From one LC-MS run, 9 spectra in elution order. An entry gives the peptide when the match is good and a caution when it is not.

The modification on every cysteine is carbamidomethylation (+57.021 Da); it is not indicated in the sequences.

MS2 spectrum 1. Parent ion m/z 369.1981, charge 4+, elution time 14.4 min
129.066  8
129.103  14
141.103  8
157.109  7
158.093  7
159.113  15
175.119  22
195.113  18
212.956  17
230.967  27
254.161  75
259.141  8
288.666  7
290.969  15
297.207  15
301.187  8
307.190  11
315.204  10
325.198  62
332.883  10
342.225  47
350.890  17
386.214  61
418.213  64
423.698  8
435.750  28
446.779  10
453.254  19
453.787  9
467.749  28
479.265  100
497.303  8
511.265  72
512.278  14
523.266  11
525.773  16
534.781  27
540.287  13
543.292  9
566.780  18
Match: RPAQSVNR(me2)GGM(ox)TR
Assignment confidence: 80%
Fragment annotation:
129.066  8 [unassigned]
129.103  14 [unassigned]
141.103  8 [unassigned]
157.109  7 [y_1-18]
158.093  7 [y_1-17]
159.113  15 [unassigned]
175.119  22 [y_1]
195.113  18 [unassigned]
212.956  17 [unassigned]
230.967  27 [unassigned]
254.161  75 [b_2]
259.141  8 [y_2-17]
288.666  7 [unassigned]
290.969  15 [unassigned]
297.207  15 [a_3]
301.187  8 [unassigned]
307.190  11 [b_3-18]
315.204  10 [unassigned]
325.198  62 [b_3]
332.883  10 [unassigned]
342.225  47 [unassigned]
350.890  17 [unassigned]
386.214  61 [y_7-64^2]
418.213  64 [y_7^2]
423.698  8 [unassigned]
435.750  28 [y_8-64^2]
446.779  10 [unassigned]
453.254  19 [b_4]
453.787  9 [unassigned]
467.749  28 [y_8^2]
479.265  100 [y_9-64^2]
497.303  8 [unassigned]
511.265  72 [y_9^2]
512.278  14 [unassigned]
523.266  11 [b_5-17]
525.773  16 [unassigned]
534.781  27 [unassigned]
540.287  13 [b_5]
543.292  9 [unassigned]
566.780  18 [y_10-17^2]

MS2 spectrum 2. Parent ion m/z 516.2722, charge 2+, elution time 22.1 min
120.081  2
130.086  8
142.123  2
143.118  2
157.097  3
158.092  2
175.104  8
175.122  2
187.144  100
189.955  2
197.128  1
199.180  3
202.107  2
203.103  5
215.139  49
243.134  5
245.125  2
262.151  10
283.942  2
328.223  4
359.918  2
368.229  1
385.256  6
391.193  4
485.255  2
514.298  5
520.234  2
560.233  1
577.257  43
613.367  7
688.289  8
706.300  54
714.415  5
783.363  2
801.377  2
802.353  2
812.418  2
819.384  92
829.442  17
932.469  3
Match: TTN(deam)TVEPLR
Assignment confidence: 90%
Fragment annotation:
120.081  2 [unassigned]
130.086  8 [unassigned]
142.123  2 [unassigned]
143.118  2 [unassigned]
157.097  3 [unassigned]
158.092  2 [y_1-17]
175.104  8 [unassigned]
175.122  2 [y_1]
187.144  100 [unassigned]
189.955  2 [unassigned]
197.128  1 [unassigned]
199.180  3 [unassigned]
202.107  2 [unassigned]
203.103  5 [b_2]
215.139  49 [unassigned]
243.134  5 [unassigned]
245.125  2 [unassigned]
262.151  10 [unassigned]
283.942  2 [unassigned]
328.223  4 [unassigned]
359.918  2 [unassigned]
368.229  1 [y_3-17]
385.256  6 [y_3]
391.193  4 [unassigned]
485.255  2 [unassigned]
514.298  5 [y_4]
520.234  2 [unassigned]
560.233  1 [unassigned]
577.257  43 [unassigned]
613.367  7 [y_5]
688.289  8 [unassigned]
706.300  54 [unassigned]
714.415  5 [y_6]
783.363  2 [unassigned]
801.377  2 [unassigned]
802.353  2 [unassigned]
812.418  2 [y_7-17]
819.384  92 [unassigned]
829.442  17 [y_7]
932.469  3 [unassigned]

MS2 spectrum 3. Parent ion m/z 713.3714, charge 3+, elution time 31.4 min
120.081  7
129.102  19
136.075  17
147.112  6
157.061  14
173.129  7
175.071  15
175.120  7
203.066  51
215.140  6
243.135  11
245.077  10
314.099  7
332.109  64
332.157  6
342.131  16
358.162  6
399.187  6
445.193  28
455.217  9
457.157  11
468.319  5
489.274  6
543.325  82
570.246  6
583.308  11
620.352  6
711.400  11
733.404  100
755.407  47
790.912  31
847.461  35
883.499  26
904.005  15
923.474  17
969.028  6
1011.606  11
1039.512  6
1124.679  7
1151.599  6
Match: SDELLDPEDLKKPDPASLR
Assignment confidence: 99%
Fragment annotation:
120.081  7 [unassigned]
129.102  19 [unassigned]
136.075  17 [unassigned]
147.112  6 [unassigned]
157.061  14 [unassigned]
173.129  7 [unassigned]
175.071  15 [a_2]
175.120  7 [y_1]
203.066  51 [b_2]
215.140  6 [int EL-28]
243.135  11 [int EL]
245.077  10 [int DE]
314.099  7 [b_3-18]
332.109  64 [b_3]
332.157  6 [unassigned]
342.131  16 [int DPE]
358.162  6 [int DEL]
399.187  6 [unassigned]
445.193  28 [b_4]
455.217  9 [int LDPE]
457.157  11 [int DPED]
468.319  5 [unassigned]
489.274  6 [unassigned]
543.325  82 [y_5]
570.246  6 [unassigned]
583.308  11 [int PEDLK]
620.352  6 [y_11^2]
711.400  11 [int PEDLKK]
733.404  100 [y_13^2]
755.407  47 [y_7]
790.912  31 [y_14^2]
847.461  35 [y_15^2]
883.499  26 [y_8]
904.005  15 [y_16^2]
923.474  17 [unassigned]
969.028  6 [unassigned]
1011.606  11 [unassigned]
1039.512  6 [unassigned]
1124.679  7 [y_10]
1151.599  6 [unassigned]

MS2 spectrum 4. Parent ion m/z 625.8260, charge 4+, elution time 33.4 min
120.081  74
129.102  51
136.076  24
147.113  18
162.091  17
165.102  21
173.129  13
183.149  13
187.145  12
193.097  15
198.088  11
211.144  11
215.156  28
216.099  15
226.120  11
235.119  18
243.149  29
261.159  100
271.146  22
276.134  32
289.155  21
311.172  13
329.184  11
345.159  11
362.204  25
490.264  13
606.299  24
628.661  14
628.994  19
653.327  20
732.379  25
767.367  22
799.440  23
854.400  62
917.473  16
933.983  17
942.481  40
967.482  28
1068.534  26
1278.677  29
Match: (ac)-VFQSLPHENKPLTLSNYQTNK
Assignment confidence: 85%
Fragment annotation:
120.081  74 [Imm-F]
129.102  51 [y_1-18]
136.076  24 [Imm-Y]
147.113  18 [y_1]
162.091  17 [unassigned]
165.102  21 [unassigned]
173.129  13 [unassigned]
183.149  13 [int LP-28]
187.145  12 [unassigned]
193.097  15 [unassigned]
198.088  11 [int QS-18]
211.144  11 [int LP]
215.156  28 [unassigned]
216.099  15 [int QS]
226.120  11 [unassigned]
235.119  18 [int PH]
243.149  29 [unassigned]
261.159  100 [y_2]
271.146  22 [b_2-18]
276.134  32 [int FQ]
289.155  21 [b_2]
311.172  13 [int QSL-18]
329.184  11 [int QSL]
345.159  11 [unassigned]
362.204  25 [y_3]
490.264  13 [y_4]
606.299  24 [int PHENK]
628.661  14 [y_16^3]
628.994  19 [y_16^3 isotope]
653.327  20 [y_5]
732.379  25 [unassigned]
767.367  22 [y_6]
799.440  23 [unassigned]
854.400  62 [y_7]
917.473  16 [unassigned]
933.983  17 [y_16-17^2]
942.481  40 [y_16^2]
967.482  28 [y_8]
1068.534  26 [y_9]
1278.677  29 [y_11]

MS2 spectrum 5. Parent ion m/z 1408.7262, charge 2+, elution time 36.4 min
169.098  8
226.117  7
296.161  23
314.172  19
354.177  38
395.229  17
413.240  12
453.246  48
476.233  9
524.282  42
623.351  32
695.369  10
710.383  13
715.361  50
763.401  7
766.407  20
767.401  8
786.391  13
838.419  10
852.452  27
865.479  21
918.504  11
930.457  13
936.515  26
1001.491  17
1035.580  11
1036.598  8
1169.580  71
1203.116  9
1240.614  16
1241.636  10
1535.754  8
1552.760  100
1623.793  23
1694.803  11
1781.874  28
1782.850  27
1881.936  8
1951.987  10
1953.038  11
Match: (ac)-LASVPAGGAVAVSAAPGSAAPAAGSAPAAAEEK
Assignment confidence: 85%
Fragment annotation:
169.098  8 [int PA]
226.117  7 [int PAG]
296.161  23 [b_3-18]
314.172  19 [b_3]
354.177  38 [int PAGGA]
395.229  17 [b_4-18]
413.240  12 [b_4]
453.246  48 [int PAGGAV]
476.233  9 [y_4]
524.282  42 [unassigned]
623.351  32 [unassigned]
695.369  10 [b_8]
710.383  13 [unassigned]
715.361  50 [y_7]
763.401  7 [unassigned]
766.407  20 [b_9]
767.401  8 [unassigned]
786.391  13 [y_8]
838.419  10 [unassigned]
852.452  27 [unassigned]
865.479  21 [b_10]
918.504  11 [b_11-18]
930.457  13 [y_10]
936.515  26 [b_11]
1001.491  17 [y_11]
1035.580  11 [b_12]
1036.598  8 [unassigned]
1169.580  71 [y_13]
1203.116  9 [unassigned]
1240.614  16 [y_14]
1241.636  10 [unassigned]
1535.754  8 [y_18-17]
1552.760  100 [y_18]
1623.793  23 [y_19]
1694.803  11 [unassigned]
1781.874  28 [y_21]
1782.850  27 [unassigned]
1881.936  8 [unassigned]
1951.987  10 [y_23]
1953.038  11 [unassigned]

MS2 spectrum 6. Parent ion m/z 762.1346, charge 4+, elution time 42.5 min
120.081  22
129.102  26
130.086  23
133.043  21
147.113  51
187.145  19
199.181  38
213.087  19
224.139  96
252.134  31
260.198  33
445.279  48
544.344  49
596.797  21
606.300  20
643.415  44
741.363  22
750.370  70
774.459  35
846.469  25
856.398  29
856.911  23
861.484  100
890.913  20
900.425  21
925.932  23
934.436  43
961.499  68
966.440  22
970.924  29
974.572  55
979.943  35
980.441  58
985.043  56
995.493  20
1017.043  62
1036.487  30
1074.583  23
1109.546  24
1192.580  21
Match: unassigned

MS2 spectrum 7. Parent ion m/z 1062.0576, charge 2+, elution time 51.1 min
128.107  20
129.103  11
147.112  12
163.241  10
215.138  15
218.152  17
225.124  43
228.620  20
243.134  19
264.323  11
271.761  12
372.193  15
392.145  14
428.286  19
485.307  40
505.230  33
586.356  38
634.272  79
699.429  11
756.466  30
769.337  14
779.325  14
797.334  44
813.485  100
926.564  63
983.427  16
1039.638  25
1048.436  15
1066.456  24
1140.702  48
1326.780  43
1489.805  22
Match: (ac)-ISFDEYWTLIGGITGPIAK
Assignment confidence: 90%
Fragment annotation:
128.107  20 [a_1]
129.103  11 [y_1-18]
147.112  12 [y_1]
163.241  10 [unassigned]
215.138  15 [a_2]
218.152  17 [y_2]
225.124  43 [b_2-18]
228.620  20 [unassigned]
243.134  19 [b_2]
264.323  11 [unassigned]
271.761  12 [unassigned]
372.193  15 [b_3-18]
392.145  14 [int FDE]
428.286  19 [y_4]
485.307  40 [y_5]
505.230  33 [b_4]
586.356  38 [y_6]
634.272  79 [b_5]
699.429  11 [y_7]
756.466  30 [y_8]
769.337  14 [a_6]
779.325  14 [b_6-18]
797.334  44 [b_6]
813.485  100 [y_9]
926.564  63 [y_10]
983.427  16 [b_7]
1039.638  25 [y_11]
1048.436  15 [unassigned]
1066.456  24 [b_8-18]
1140.702  48 [y_12]
1326.780  43 [y_13]
1489.805  22 [unassigned]

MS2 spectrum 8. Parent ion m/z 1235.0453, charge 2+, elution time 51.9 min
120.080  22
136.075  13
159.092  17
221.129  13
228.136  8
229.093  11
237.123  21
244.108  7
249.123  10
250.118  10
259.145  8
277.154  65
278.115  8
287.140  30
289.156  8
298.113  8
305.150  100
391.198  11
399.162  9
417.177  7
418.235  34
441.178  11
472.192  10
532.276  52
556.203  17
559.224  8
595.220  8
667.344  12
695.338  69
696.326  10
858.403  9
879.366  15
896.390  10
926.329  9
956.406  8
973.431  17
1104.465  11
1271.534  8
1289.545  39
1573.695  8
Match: (ac)-VYINYYDMNAANVGWNNSTFA
Assignment confidence: 90%
Fragment annotation:
120.080  22 [Imm-F]
136.075  13 [Imm-Y]
159.092  17 [Imm-W]
221.129  13 [int TF-28]
228.136  8 [int IN]
229.093  11 [int NN]
237.123  21 [y_2]
244.108  7 [int GW]
249.123  10 [int TF]
250.118  10 [int NY-28]
259.145  8 [unassigned]
277.154  65 [a_2]
278.115  8 [int NY]
287.140  30 [b_2-18]
289.156  8 [unassigned]
298.113  8 [unassigned]
305.150  100 [b_2]
391.198  11 [int YIN]
399.162  9 [unassigned]
417.177  7 [unassigned]
418.235  34 [b_3]
441.178  11 [int NYY]
472.192  10 [int GWNN]
532.276  52 [b_4]
556.203  17 [int NYYD]
559.224  8 [unassigned]
595.220  8 [unassigned]
667.344  12 [a_5]
695.338  69 [b_5]
696.326  10 [unassigned]
858.403  9 [b_6]
879.366  15 [y_8-17]
896.390  10 [y_8]
926.329  9 [unassigned]
956.406  8 [b_7-17]
973.431  17 [b_7]
1104.465  11 [b_8]
1271.534  8 [b_10-18]
1289.545  39 [b_10]
1573.695  8 [b_13]

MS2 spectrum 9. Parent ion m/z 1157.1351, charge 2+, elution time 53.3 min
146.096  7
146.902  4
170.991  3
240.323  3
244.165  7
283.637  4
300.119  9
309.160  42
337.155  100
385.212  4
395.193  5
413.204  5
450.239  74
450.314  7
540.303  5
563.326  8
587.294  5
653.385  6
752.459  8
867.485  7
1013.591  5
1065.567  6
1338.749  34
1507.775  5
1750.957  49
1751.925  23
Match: (+26)-YFILPDSLPLDTLLVDVEPK
Assignment confidence: 40%
Fragment annotation:
146.096  7 [unassigned]
146.902  4 [unassigned]
170.991  3 [unassigned]
240.323  3 [unassigned]
244.165  7 [y_2]
283.637  4 [unassigned]
300.119  9 [int PDS]
309.160  42 [a_2]
337.155  100 [b_2]
385.212  4 [unassigned]
395.193  5 [unassigned]
413.204  5 [int LPDS]
450.239  74 [b_3]
450.314  7 [unassigned]
540.303  5 [int PLDTL]
563.326  8 [b_4]
587.294  5 [y_5]
653.385  6 [int PLDTLL]
752.459  8 [unassigned]
867.485  7 [unassigned]
1013.591  5 [y_9]
1065.567  6 [unassigned]
1338.749  34 [y_12]
1507.775  5 [unassigned]
1750.957  49 [y_16]
1751.925  23 [unassigned]

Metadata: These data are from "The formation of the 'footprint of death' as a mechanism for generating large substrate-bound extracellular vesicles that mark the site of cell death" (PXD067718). Organism of origin: Homo sapiens. The study describes a substrate-bound membranous 'footprint of death' (FOOD) left by retracting apoptotic cells, which vesicularises into large extracellular vesicles. Label-free proteomics compared proteins in FOOD enriched in situ from A431 cells after apoptosis induction with proteins in apoptotic cells. Each sample was separated by gel electrophoresis into 10 bands analysed separately. Recorded for this sample: strain: A431; treatment: BH3-mimetic cocktail (ABT-737 plus S63845); dose: 2.5 µM ABT-737, 0.5 µM S63845. For digestion, trypsin was used. The instrument in this experiment was Orbitrap Eclipse; ions were fragmented by HCD.